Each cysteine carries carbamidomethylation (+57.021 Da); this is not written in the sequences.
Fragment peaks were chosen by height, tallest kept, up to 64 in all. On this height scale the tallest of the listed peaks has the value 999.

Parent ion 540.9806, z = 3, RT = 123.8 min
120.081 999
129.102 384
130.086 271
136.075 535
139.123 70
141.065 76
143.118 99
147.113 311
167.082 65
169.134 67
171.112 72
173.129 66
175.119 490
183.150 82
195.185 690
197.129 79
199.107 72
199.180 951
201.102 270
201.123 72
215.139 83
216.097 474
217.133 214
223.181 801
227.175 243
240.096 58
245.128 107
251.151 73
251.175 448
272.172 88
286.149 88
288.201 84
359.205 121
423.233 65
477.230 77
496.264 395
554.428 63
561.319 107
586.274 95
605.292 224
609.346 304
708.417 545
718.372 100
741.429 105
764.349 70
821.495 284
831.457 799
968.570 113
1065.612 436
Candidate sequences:
1. LLSQNPFIVLHSPR, confident, 99%
Modifications: none; Precursor error: +3.2 ppm; Share of listed intensity explained: 48%; Source protein: Transcription termination factor 2, mitochondrial (Mterf2, Q8BKY8); Species: Mus musculus; Neutral mass: 1619.920 Da
Assigned peaks:
120.081 999 immonium F
129.102 384 unknown
130.086 271 unknown
136.075 535 unknown
139.123 70 unknown
141.065 76 unknown
143.118 99 unknown
147.113 311 unknown
167.082 65 unknown
169.134 67 unknown
171.112 72 unknown
173.129 66 int(LS-CO)
175.119 490 y1
183.150 82 unknown
195.185 690 unknown
197.129 79 unknown
199.107 72 unknown
199.180 951 a2
201.102 270 unknown
201.123 72 int(LS)
215.139 83 unknown
216.097 474 int(SQ)
217.133 214 int(PF-CO)
223.181 801 unknown
227.175 243 b2
240.096 58 unknown
245.128 107 int(PF)
251.151 73 int(LH)
251.175 448 unknown
272.172 88 y2
286.149 88 unknown
288.201 84 unknown
359.205 121 y3
423.233 65 unknown
477.230 77 unknown
496.264 395 y4
554.428 63 unknown
561.319 107 unknown
586.274 95 unknown
605.292 224 unknown
609.346 304 y5
708.417 545 y6
718.372 100 unknown
741.429 105 unknown
764.349 70 unknown
821.495 284 y7
831.457 799 unknown
968.570 113 y8
1065.612 436 y9

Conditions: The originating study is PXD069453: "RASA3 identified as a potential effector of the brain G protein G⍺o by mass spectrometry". The sample derives from Mus musculus. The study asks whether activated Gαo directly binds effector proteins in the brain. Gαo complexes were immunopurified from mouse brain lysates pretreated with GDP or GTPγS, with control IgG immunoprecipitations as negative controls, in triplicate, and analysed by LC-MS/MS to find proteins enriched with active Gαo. Recorded for this sample: material: whole brain lysate immunoprecipitate; treatment: anti-Gαo IP, GDP; dose: 100 µM nucleotide; extract: gel plug in-gel tryptic digest. Peptides were generated by digestion with trypsin. Source instrument: Q Exactive Plus.